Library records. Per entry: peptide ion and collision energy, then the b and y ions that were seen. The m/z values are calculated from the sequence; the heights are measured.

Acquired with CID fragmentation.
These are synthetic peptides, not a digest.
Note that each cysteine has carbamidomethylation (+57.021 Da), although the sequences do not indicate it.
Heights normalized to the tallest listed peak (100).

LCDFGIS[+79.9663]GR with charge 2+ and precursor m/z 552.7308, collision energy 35
<p m="175.119" h="3"/> (y1)
<p m="232.140" h="9"/> (y2)
<p m="256.615" h="21"/> (y4++)
<p m="274.122" h="57"/> (b2)
<p m="389.149" h="38"/> (b3)
<p m="399.139" h="41"/> (y3)
<p m="496.189" h="39"/> (y8++)
<p m="512.223" h="6"/> (y4)
<p m="536.217" h="37"/> (b4)
<p m="569.244" h="41"/> (y5)
<p m="593.239" h="7"/> (b5)
<p m="706.323" h="31"/> (b6)
<p m="716.313" h="41"/> (y6)
<p m="831.340" h="100"/> (y7)
<p m="930.343" h="1"/> (b8)
<p m="991.370" h="4"/> (y8)

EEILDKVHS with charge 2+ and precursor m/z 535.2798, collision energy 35
<p m="243.109" h="17"/> (y2)
<p m="259.092" h="33"/> (b2)
<p m="342.177" h="17"/> (y3)
<p m="349.695" h="11"/> (y6++)
<p m="372.177" h="17"/> (b3)
<p m="406.237" h="56"/> (y7++)
<p m="470.272" h="61"/> (y4)
<p m="482.759" h="100"/> (b8++)
<p m="585.299" h="56"/> (y5)
<p m="600.288" h="11"/> (b5)
<p m="698.383" h="67"/> (y6)
<p m="811.467" h="33"/> (y7)
<p m="827.451" h="11"/> (b7)

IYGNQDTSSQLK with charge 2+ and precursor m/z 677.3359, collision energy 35
<p m="260.197" h="5"/> (y2)
<p m="277.155" h="17"/> (b2)
<p m="334.176" h="4"/> (b3)
<p m="388.255" h="5"/> (y3)
<p m="389.701" h="2"/> (y7++)
<p m="448.219" h="6"/> (b4)
<p m="453.730" h="1"/> (y8++)
<p m="475.287" h="15"/> (y4)
<p m="510.751" h="3"/> (y9++)
<p m="539.262" h="12"/> (y10++)
<p m="562.320" h="17"/> (y5)
<p m="576.278" h="10"/> (b5)
<p m="620.794" h="60"/> (y11++)
<p m="663.367" h="25"/> (y6)
<p m="691.305" h="7"/> (b6)
<p m="778.394" h="33"/> (y7)
<p m="792.352" h="2"/> (b7)
<p m="879.384" h="3"/> (b8)
<p m="906.453" h="15"/> (y8)
<p m="966.416" h="2"/> (b9)
<p m="1020.496" h="11"/> (y9)
<p m="1077.517" h="100"/> (y10)
<p m="1094.475" h="5"/> (b10)
<p m="1207.559" h="7"/> (b11)
<p m="1240.580" h="3"/> (y11)

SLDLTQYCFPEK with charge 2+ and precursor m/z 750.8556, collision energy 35
<p m="276.155" h="1"/> (y2)
<p m="316.150" h="32"/> (b3)
<p m="373.208" h="74"/> (y3)
<p m="429.234" h="12"/> (b4)
<p m="486.218" h="2"/> (y7++)
<p m="520.277" h="53"/> (y4)
<p m="530.282" h="19"/> (b5)
<p m="536.742" h="8"/> (y8++)
<p m="593.284" h="7"/> (y9++)
<p m="650.798" h="22"/> (y10++)
<p m="658.341" h="26"/> (b6)
<p m="680.307" h="59"/> (y5)
<p m="707.340" h="7"/> (y11++)
<p m="821.404" h="22"/> (b7)
<p m="843.371" h="100"/> (y6)
<p m="971.429" h="70"/> (y7)
<p m="981.435" h="31"/> (b8)
<p m="1072.477" h="81"/> (y8)
<p m="1128.503" h="56"/> (b9)
<p m="1185.561" h="21"/> (y9)
<p m="1225.556" h="1"/> (b10)
<p m="1300.588" h="27"/> (y10)
<p m="1354.598" h="13"/> (b11)

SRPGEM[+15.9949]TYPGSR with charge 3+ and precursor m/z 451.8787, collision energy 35
<p m="208.616" h="7"/> (y4++)
<p m="244.140" h="3"/> (b2)
<p m="290.148" h="2"/> (y5++)
<p m="319.172" h="2"/> (y3)
<p m="337.650" h="5"/> (b6++)
<p m="388.174" h="7"/> (b7++)
<p m="414.189" h="1"/> (y7++)
<p m="416.225" h="76"/> (y4)
<p m="469.705" h="100"/> (b8++)
<p m="518.232" h="2"/> (b9++)
<p m="527.257" h="2"/> (b5)
<p m="546.743" h="2"/> (b10++)
<p m="555.748" h="4"/> (y10++)
<p m="579.289" h="3"/> (y5)
<p m="680.336" h="3"/> (y6)
<p m="775.340" h="2"/> (b7)
<p m="938.404" h="3"/> (b8)

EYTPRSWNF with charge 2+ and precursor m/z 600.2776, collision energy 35
<p m="280.129" h="18"/> (y2)
<p m="293.113" h="8"/> (b2)
<p m="394.161" h="9"/> (b3)
<p m="403.701" h="24"/> (y6++)
<p m="454.225" h="21"/> (y7++)
<p m="466.208" h="4"/> (y3)
<p m="517.738" h="12"/> (b8++)
<p m="535.756" h="2"/> (y8++)
<p m="553.241" h="6"/> (y4)
<p m="647.315" h="1"/> (b5)
<p m="709.342" h="4"/> (y5)
<p m="734.347" h="1"/> (b6)
<p m="806.394" h="100"/> (y6)
<p m="907.442" h="25"/> (y7)
<p m="920.426" h="5"/> (b7)
<p m="1034.469" h="3"/> (b8)

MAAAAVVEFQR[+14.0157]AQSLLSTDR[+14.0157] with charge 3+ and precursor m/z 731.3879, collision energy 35
<p m="274.122" h="7"/> (b3)
<p m="304.162" h="3"/> (y2)
<p m="345.159" h="5"/> (b4)
<p m="405.209" h="15"/> (y3)
<p m="416.196" h="11"/> (b5)
<p m="467.254" h="1"/> (y8++)
<p m="492.241" h="49"/> (y4)
<p m="515.265" h="24"/> (b6)
<p m="587.831" h="31"/> (y10++)
<p m="594.813" h="46"/> (b11++)
<p m="605.325" h="45"/> (y5)
<p m="614.333" h="19"/> (b7)
<p m="630.332" h="41"/> (b12++)
<p m="651.860" h="20"/> (y11++)
<p m="694.361" h="49"/> (b13++)
<p m="718.409" h="19"/> (y6)
<p m="725.394" h="21"/> (y12++)
<p m="737.877" h="8"/> (b14++)
<p m="743.376" h="8"/> (b8)
<p m="789.915" h="61"/> (y13++)
<p m="794.419" h="16"/> (b15++)
<p m="805.441" h="34"/> (y7)
<p m="839.450" h="100"/> (y14++)
<p m="850.961" h="56"/> (b16++)
<p m="888.984" h="74"/> (y15++)
<p m="890.444" h="26"/> (b9)
<p m="894.477" h="14"/> (b17++)
<p m="924.502" h="53"/> (y16++)
<p m="933.500" h="23"/> (y8)
<p m="945.001" h="2"/> (b18++)
<p m="960.021" h="23"/> (y17++)
<p m="995.539" h="43"/> (y18++)
<p m="1002.515" h="2"/> (b19++)
<p m="1004.537" h="18"/> (y9)
<p m="1018.503" h="14"/> (b10)
<p m="1031.058" h="14"/> (y19++)
<p m="1188.619" h="3"/> (b11)
<p m="1259.656" h="5"/> (b12)
<p m="1387.715" h="2"/> (b13)

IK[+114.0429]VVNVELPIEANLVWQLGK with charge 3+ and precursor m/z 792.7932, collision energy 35
<p m="317.218" h="21"/> (y3)
<p m="356.229" h="3"/> (b2)
<p m="384.242" h="3"/> (b6++)
<p m="445.277" h="37"/> (y4)
<p m="448.764" h="6"/> (b7++)
<p m="455.298" h="6"/> (b3)
<p m="505.306" h="8"/> (b8++)
<p m="553.832" h="4"/> (b9++)
<p m="554.366" h="9"/> (b4)
<p m="579.319" h="3"/> (y10++)
<p m="610.374" h="7"/> (b10++)
<p m="631.356" h="100"/> (y5)
<p m="635.861" h="1"/> (y11++)
<p m="668.409" h="10"/> (b5)
<p m="674.895" h="5"/> (b11++)
<p m="710.414" h="14"/> (b12++)
<p m="730.425" h="46"/> (y6)
<p m="740.930" h="22"/> (y13++)
<p m="767.477" h="27"/> (b6)
<p m="805.451" h="1"/> (y14++)
<p m="823.977" h="62"/> (b14++)
<p m="843.509" h="10"/> (y7)
<p m="854.985" h="1"/> (y15++)
<p m="873.512" h="82"/> (b15++)
<p m="896.520" h="34"/> (b7)
<p m="912.007" h="2"/> (y16++)
<p m="957.552" h="20"/> (y8)
<p m="966.551" h="37"/> (b16++)
<p m="1009.604" h="65"/> (b8)
<p m="1011.075" h="65"/> (y18++)
<p m="1028.589" h="14"/> (y9)
<p m="1030.581" h="41"/> (b17++)
<p m="1087.123" h="1"/> (b18++)
<p m="1106.657" h="2"/> (b9)
<p m="1157.631" h="7"/> (y10)
<p m="1219.741" h="2"/> (b10)
<p m="1270.715" h="2"/> (y11)
<p m="1367.768" h="12"/> (y12)

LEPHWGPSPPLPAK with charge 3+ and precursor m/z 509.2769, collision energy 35
<p m="243.134" h="10"/> (b2)
<p m="311.700" h="5"/> (y6++)
<p m="315.203" h="1"/> (y3)
<p m="403.742" h="2"/> (y8++)
<p m="452.719" h="4"/> (b8++)
<p m="477.246" h="1"/> (b4)
<p m="501.246" h="1"/> (b9++)
<p m="525.340" h="5"/> (y5)
<p m="622.392" h="5"/> (y6)
<p m="642.348" h="100"/> (y12++)
<p m="706.870" h="2"/> (y13++)
<p m="904.431" h="2"/> (b8)

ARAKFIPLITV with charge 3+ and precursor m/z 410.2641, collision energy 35
<p m="118.086" h="1"/> (y1)
<p m="219.134" h="8"/> (y2)
<p m="344.219" h="4"/> (b6++)
<p m="449.287" h="2"/> (b8++)
<p m="505.829" h="31"/> (b9++)
<p m="542.355" h="2"/> (y5)
<p m="556.353" h="100"/> (b10++)

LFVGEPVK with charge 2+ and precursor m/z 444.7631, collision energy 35
<p m="261.160" h="47"/> (b2)
<p m="314.687" h="1"/> (y6++)
<p m="343.234" h="3"/> (y3)
<p m="360.228" h="9"/> (b3)
<p m="388.221" h="2"/> (y7++)
<p m="417.250" h="4"/> (b4)
<p m="472.277" h="1"/> (y4)
<p m="529.298" h="28"/> (y5)
<p m="546.292" h="1"/> (b5)
<p m="628.366" h="100"/> (y6)
<p m="742.413" h="2"/> (b7)
<p m="775.435" h="5"/> (y7)

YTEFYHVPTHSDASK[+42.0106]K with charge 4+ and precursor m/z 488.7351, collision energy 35
<p m="238.147" h="1"/> (y4++)
<p m="265.118" h="10"/> (b2)
<p m="339.177" h="2"/> (y6++)
<p m="407.706" h="3"/> (y7++)
<p m="416.883" h="4"/> (y11+++)
<p m="421.179" h="3"/> (b6++)
<p m="425.865" h="1"/> (b10+++)
<p m="454.875" h="2"/> (b11+++)
<p m="470.714" h="3"/> (b7++)
<p m="471.237" h="9"/> (y12+++)
<p m="475.287" h="3"/> (y4)
<p m="506.757" h="18"/> (y9++)
<p m="520.260" h="16"/> (y13+++)
<p m="556.291" h="7"/> (y10++)
<p m="563.274" h="100"/> (y14+++)
<p m="590.314" h="2"/> (y5)
<p m="596.957" h="26"/> (y15+++)
<p m="624.820" h="3"/> (y11++)
<p m="638.293" h="2"/> (b10++)
<p m="677.346" h="4"/> (y6)
<p m="706.352" h="2"/> (y12++)
<p m="779.886" h="3"/> (y13++)
<p m="841.352" h="2"/> (b6)

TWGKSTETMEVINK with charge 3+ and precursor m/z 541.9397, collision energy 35
<p m="187.624" h="6"/> (y3++)
<p m="237.158" h="1"/> (y4++)
<p m="261.156" h="8"/> (y2)
<p m="288.134" h="21"/> (b2)
<p m="345.156" h="2"/> (b3)
<p m="367.199" h="6"/> (y6++)
<p m="374.240" h="9"/> (y3)
<p m="395.690" h="4"/> (b7++)
<p m="417.723" h="6"/> (y7++)
<p m="446.214" h="8"/> (b8++)
<p m="473.308" h="15"/> (y4)
<p m="482.244" h="2"/> (y8++)
<p m="511.734" h="9"/> (b9++)
<p m="532.768" h="49"/> (y9++)
<p m="560.283" h="2"/> (b5)
<p m="576.284" h="7"/> (y10++)
<p m="602.351" h="21"/> (y5)
<p m="625.790" h="4"/> (b11++)
<p m="640.332" h="4"/> (y11++)
<p m="661.330" h="3"/> (b6)
<p m="668.842" h="100"/> (y12++)
<p m="682.332" h="8"/> (b12++)
<p m="733.391" h="10"/> (y6)
<p m="739.353" h="6"/> (b13++)
<p m="761.882" h="10"/> (y13++)
<p m="790.373" h="5"/> (b7)
<p m="834.439" h="5"/> (y7)
<p m="891.421" h="5"/> (b8)
<p m="1022.461" h="1"/> (b9)

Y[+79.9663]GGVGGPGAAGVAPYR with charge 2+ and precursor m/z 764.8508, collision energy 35
<p m="301.058" h="6"/> (b2)
<p m="338.182" h="1"/> (y2)
<p m="358.080" h="11"/> (b3)
<p m="435.235" h="80"/> (y3)
<p m="457.148" h="6"/> (b4)
<p m="479.759" h="2"/> (y10++)
<p m="506.272" h="100"/> (y4)
<p m="508.270" h="2"/> (y11++)
<p m="514.170" h="9"/> (b5)
<p m="536.780" h="2"/> (y12++)
<p m="571.191" h="17"/> (b6)
<p m="586.315" h="8"/> (y13++)
<p m="605.341" h="7"/> (y5)
<p m="614.825" h="8"/> (y14++)
<p m="643.336" h="2"/> (y15++)
<p m="662.362" h="38"/> (y6)
<p m="668.244" h="1"/> (b7)
<p m="725.265" h="5"/> (b8)
<p m="733.399" h="39"/> (y7)
<p m="796.303" h="16"/> (b9)
<p m="804.436" h="7"/> (y8)
<p m="861.458" h="2"/> (y9)
<p m="867.340" h="21"/> (b10)
<p m="924.361" h="4"/> (b11)
<p m="958.510" h="40"/> (y10)
<p m="1015.532" h="26"/> (y11)
<p m="1023.430" h="64"/> (b12)
<p m="1072.553" h="61"/> (y12)
<p m="1094.467" h="65"/> (b13)
<p m="1354.583" h="5"/> (b15)